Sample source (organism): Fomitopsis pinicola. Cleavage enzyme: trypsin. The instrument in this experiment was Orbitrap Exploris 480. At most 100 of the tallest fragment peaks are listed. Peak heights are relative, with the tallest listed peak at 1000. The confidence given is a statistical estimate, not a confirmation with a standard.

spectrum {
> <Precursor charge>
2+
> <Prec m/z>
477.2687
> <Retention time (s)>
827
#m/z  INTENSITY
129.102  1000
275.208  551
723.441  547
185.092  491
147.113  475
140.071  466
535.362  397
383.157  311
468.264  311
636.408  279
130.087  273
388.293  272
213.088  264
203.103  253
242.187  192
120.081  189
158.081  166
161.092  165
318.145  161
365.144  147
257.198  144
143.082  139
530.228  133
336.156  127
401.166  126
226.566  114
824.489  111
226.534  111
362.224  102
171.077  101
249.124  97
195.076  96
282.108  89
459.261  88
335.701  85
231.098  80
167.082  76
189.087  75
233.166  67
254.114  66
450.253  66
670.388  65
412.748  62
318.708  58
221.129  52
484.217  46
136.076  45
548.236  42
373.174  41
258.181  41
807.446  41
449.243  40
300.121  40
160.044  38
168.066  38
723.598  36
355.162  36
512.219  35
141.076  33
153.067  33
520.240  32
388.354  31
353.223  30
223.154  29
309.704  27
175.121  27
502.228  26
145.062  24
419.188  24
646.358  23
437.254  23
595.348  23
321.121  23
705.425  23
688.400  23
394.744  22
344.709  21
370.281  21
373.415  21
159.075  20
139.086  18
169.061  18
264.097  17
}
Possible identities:
1. ETSTFIKK (99%)
Mods: none; Theoretical neutral mass: 952.5229 Da; Error: -0.1 ppm; Matched intensity: 65%; Bonds covered: 7 of 7; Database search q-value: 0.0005; Stretches of unproven order: none
Fragment assignments: 120.081 (Imm-F) | 129.102 (y1-H2O) | 130.087 (y1-NH3) | 147.113 (y1) | 161.092 (int. TS-CO) | 171.077 (int. TS-H2O) | 189.087 (int. TS) | 203.103 (a2) | 213.088 (b2-H2O) | 221.129 (int. TF-CO) | 231.098 (b2) | 242.187 (int. IK) | 249.124 (int. TF) | 257.198 (y2-H2O) | 258.181 (y2-NH3) | 275.208 (y2) | 300.121 (b3-H2O) | 309.704 (y5-H2O(2+)) | 318.145 (int. STF-H2O) | 318.708 (y5(2+)) | 336.156 (int. STF) | 353.223 (y6-H2O(2+)) | 362.224 (y6(2+)) | 370.281 (y3-H2O) | 388.293 (y3) | 401.166 (b4-H2O) | 412.748 (y7(2+)) | 449.243 (int. STFI) | 468.264 (parent-H2O(2+)) | 535.362 (y4) | 548.236 (b5-H2O) | 636.408 (y5) | 705.425 (y6-H2O) | 723.441 (y6) | 824.489 (y7)